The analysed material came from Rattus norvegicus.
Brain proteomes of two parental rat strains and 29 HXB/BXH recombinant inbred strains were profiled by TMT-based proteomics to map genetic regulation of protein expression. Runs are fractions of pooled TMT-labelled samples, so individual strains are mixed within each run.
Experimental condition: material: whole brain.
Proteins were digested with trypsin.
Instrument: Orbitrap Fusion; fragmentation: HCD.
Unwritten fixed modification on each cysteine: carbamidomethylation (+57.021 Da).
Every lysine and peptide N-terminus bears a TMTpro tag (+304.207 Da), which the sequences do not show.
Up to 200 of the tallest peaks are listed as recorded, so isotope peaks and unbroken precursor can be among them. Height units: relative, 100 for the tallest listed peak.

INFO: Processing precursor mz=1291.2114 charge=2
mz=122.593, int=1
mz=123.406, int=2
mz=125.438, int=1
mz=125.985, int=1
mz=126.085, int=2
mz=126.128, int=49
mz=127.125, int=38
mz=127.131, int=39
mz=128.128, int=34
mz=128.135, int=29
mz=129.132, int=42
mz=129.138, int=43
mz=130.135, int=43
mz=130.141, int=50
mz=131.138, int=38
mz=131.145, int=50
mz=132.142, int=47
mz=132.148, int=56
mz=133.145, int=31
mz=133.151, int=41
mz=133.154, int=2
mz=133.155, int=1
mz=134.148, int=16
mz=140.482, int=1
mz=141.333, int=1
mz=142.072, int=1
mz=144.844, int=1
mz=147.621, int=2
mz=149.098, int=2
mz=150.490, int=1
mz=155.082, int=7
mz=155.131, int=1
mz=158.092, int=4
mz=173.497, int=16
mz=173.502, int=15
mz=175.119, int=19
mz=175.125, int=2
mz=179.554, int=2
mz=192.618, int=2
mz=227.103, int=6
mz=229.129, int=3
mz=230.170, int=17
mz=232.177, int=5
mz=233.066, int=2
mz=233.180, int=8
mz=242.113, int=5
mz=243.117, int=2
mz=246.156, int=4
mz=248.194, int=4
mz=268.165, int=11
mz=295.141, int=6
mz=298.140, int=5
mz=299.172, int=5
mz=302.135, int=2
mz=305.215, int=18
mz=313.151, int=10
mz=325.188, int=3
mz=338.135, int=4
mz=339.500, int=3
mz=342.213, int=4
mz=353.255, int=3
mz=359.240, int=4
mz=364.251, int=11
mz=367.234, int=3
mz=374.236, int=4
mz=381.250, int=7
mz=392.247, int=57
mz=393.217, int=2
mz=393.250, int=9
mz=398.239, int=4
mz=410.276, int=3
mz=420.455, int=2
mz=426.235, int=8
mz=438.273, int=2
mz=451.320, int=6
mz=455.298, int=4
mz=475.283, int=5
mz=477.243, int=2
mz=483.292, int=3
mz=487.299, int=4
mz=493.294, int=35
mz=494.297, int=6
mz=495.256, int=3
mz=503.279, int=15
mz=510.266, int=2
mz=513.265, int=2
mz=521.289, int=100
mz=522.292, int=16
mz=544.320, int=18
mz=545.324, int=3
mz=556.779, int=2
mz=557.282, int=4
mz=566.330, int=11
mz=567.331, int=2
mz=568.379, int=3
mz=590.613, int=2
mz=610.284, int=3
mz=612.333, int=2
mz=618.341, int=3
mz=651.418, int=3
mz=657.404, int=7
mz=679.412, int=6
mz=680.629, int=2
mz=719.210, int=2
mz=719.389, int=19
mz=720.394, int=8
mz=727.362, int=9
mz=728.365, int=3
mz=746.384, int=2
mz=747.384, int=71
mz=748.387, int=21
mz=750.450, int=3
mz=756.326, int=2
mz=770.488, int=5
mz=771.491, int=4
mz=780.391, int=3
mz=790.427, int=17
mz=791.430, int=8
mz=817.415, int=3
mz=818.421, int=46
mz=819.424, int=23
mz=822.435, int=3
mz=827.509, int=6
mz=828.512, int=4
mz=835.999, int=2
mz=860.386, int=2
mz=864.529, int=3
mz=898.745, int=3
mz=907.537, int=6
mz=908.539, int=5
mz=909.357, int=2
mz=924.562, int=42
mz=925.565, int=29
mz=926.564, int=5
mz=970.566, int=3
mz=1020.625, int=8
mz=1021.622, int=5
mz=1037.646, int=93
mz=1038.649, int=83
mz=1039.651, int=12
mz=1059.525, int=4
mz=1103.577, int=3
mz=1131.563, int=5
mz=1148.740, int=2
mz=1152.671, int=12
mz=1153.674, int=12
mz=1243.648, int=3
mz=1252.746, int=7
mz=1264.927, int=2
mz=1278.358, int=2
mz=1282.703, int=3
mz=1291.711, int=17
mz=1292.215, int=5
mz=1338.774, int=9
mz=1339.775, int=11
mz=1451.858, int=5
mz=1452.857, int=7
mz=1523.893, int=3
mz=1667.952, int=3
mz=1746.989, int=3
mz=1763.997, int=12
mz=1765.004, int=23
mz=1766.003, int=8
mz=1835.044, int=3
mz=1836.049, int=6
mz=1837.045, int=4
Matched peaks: 175.12 [y1 +R]; 246.16 [y2 +A]; 359.24 [y3 +L]; 487.30 [y4 +Q]; 544.32 [y5 +G]; 657.40 [y6 +L]; 770.49 [y7 +L]; 827.51 [y8 +G]; 924.56 [y9 +P]; 1037.65 [y10 +L]; 1152.67 [y11 +D]; 1338.77 [y13 +SV]; 1451.86 [y14 +L]; 1764.00 [y18]; 1835.04 [y19 +A]; 392.25 [b1 +S]; 521.29 [b2 +E]; 618.34 [b3 +P]; 747.38 [b4 +E]; 818.42 [b5 +A]; 1059.53 [b8 +PGS]; 1243.65 [b10 +AL]; 158.09 [y1-NH3]; 229.13 [y2-NH3]; 342.21 [y3-NH3]; 907.54 [y9-NH3]; 1020.63 [y10-NH3]; 1746.99 [y18-NH3]; 503.28 [b2-H2O]; 364.25 [a1]; 493.29 [a2]; 719.39 [a4]; 790.43 [a5]; 1282.70 [precursor-NH3++]; 155.08 [int(PG)]; 227.10 [int(EP)]; 242.11 [int(PGS)]; 268.17 [int(LPG)]; 298.14 [int(PEA)]; 299.17 [int(LGQ)]; 302.14 [int(SVD)]; 313.15 [int(APGS)]; 381.25 [int(LPGL)]; 426.24 [int(PGSAL)]; 438.27 [int(PGLLG)]; 513.27 [int(PGSALS)]; 566.33 [int(PGLLGQ)]; 305.22 [intact tag]; 126.13 [reporter ion]; 127.13 [reporter ion]; 127.13 [reporter ion]; 128.13 [reporter ion]; 128.14 [reporter ion]; 129.13 [reporter ion]; 129.14 [reporter ion]; 130.14 [reporter ion]; 130.14 [reporter ion]; 131.14 [reporter ion]; 131.15 [reporter ion]; 132.14 [reporter ion]; 132.15 [reporter ion]; 133.15 [reporter ion]; 133.15 [reporter ion]; 133.15 [reporter ion]; 133.16 [reporter ion]; 134.15 [reporter ion]; 243.12 [int(PGS) 13C]; 393.25 [b1 13C]; 494.30 [a2 13C]; 522.29 [b2 13C]; 545.32 [y5 13C]; 567.33 [int(PGLLGQ) 13C]; 720.39 [a4 13C]; 748.39 [b4 13C]; 771.49 [y7 13C]; 791.43 [a5 13C]; 819.42 [b5 13C]; 828.51 [y8 13C]; 908.54 [y9-NH3 13C]; 925.57 [y9 13C]; 926.56 [y9 13C2]; 1021.62 [y10-NH3 13C]; 1038.65 [y10 13C]; 1039.65 [y10 13C2]; 1153.67 [y11 13C]; 1339.78 [y13 13C]; 1452.86 [y14 13C]; 1765.00 [y18 13C]; 1766.00 [y18 13C2]; 1836.05 [y19 13C]; 1837.05 [y19 13C2]
Rank 1: SEPEAPGSALSVDLPGLLGQLAR
Confidence: high
Matched intensity: 86%
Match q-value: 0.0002
Protein: Extended synaptotagmin 2 (Esyt2, A0ABK0L8J3)
Position in protein: 20-42
Neutral mass: 2580.408 Da